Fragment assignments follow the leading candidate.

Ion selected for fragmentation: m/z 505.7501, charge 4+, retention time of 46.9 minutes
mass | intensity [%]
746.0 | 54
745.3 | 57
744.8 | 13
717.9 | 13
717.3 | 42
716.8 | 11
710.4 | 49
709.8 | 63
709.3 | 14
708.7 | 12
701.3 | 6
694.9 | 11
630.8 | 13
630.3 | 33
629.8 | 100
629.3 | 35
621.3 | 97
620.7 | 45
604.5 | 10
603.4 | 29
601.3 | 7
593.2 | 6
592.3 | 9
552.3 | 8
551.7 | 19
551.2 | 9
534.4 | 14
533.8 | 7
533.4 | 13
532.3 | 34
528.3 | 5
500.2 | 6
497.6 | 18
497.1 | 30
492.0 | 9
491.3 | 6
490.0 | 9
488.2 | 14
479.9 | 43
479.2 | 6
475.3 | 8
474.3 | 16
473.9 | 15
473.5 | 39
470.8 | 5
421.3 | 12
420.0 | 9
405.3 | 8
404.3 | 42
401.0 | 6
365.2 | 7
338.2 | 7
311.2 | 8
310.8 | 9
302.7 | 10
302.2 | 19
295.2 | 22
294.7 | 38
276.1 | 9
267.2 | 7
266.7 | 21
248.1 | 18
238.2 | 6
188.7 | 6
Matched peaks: 338.2 (y2), 238.2 (y3++), 294.7 (y4++), 551.7 (y8++), 401.0 (y9+++), 629.3 (y10++), 420.0 (y10+++), 709.8 (y11++), 473.5 (y11+++), 744.8 (y12++), 497.1 (y12+++), 404.3 (b1), 532.3 (b2), 603.4 (b3), 717.3 (b10++), 405.3 (b1 isotope), 533.4 (b2 isotope), 604.5 (b3 isotope)
Candidate: [TMTpro]-VQAC[Carbamidomethyl]GVC[Carbamidomethyl]HTDLHYR
Estimated probability: 99%
Mods: a TMTpro tag on the N-terminus, carbamidomethylation on C4 and carbamidomethylation on C7; Error: -1.3 ppm; Backbone bonds with an ion: 9 of 13; Observed mass: 2018.971 Da; Order not fixed by the main ion series: C7-D10, Y13-R14

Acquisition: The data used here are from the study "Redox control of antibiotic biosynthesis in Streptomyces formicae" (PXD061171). The biological material was derived from Streptomyces formicae. Conditions of this sample: material: whole-cell biomass; medium: SFM agar; time: 5 days growth. Digestion of the proteins employed trypsin. Note that the data were acquired on Orbitrap Eclipse with CID fragmentation. Low-resolution MS/MS; allow 0.5 m/z on fragment masses.